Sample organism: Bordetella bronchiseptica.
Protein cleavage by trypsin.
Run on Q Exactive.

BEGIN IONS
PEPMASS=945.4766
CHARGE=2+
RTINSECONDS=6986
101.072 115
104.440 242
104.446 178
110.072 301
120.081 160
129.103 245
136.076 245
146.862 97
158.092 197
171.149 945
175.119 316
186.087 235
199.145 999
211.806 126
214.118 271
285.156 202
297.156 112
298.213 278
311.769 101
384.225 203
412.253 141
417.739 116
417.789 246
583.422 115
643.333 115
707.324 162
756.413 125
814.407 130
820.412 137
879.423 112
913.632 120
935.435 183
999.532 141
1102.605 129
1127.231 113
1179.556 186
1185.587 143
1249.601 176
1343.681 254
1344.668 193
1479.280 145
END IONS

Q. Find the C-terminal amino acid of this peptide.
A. Arginine (R).

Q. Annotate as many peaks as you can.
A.
y1 175.12
y5 707.32
y6 820.41
y7 935.44
y10 1249.60
b2 199.15
b3 298.21
b4 412.25
y1-NH3 158.09
y5-CH4SO 643.33
y6-CH4SO 756.41
y8-CH4SO 999.53
a2 171.15
NA internal 186.09
VN internal 214.12
VNA internal 285.16
VVNA internal 384.23
imm. Q 101.07

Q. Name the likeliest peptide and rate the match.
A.
- VVVNAGTADKDIAWM[Oxidation]QR	confident